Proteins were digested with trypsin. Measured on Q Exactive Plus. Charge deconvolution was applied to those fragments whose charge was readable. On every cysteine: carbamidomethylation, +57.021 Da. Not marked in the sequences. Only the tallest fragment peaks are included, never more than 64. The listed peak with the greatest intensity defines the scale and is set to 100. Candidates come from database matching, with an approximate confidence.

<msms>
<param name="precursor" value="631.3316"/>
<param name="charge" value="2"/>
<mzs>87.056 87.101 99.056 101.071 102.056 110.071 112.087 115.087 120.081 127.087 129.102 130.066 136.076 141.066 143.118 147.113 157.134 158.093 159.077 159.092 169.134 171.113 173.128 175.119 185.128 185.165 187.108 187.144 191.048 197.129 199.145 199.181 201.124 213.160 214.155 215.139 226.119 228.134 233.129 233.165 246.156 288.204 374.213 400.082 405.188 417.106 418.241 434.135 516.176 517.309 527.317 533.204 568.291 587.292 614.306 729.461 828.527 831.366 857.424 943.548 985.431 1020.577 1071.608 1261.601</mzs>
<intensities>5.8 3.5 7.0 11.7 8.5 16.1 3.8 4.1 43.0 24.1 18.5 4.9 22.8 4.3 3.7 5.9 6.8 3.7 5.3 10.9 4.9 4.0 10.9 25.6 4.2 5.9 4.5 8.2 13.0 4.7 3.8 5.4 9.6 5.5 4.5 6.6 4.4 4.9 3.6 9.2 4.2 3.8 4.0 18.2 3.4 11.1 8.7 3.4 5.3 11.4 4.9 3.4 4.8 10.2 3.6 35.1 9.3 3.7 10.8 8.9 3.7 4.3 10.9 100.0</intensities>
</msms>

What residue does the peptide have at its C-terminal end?
The residue is arginine (R).

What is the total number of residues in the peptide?
It contains 11 residues.

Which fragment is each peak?
Q immonium 101.071 | R-NH3 immonium 112.087 | y1-NH3 158.093 | y1 175.119 | b1 191.048 | b3-NH3 417.106 | y4 418.241 | b3 434.135 | b4-NH3 516.176 | y5 517.309 | b4 533.204 | y7 729.461 | y8 828.527 | y9 943.548 | y10 1071.608

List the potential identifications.
(carb)-M(ox)QDVVIVAATR
Confidence in the match: 0.90

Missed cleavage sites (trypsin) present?
Missed sites: 0.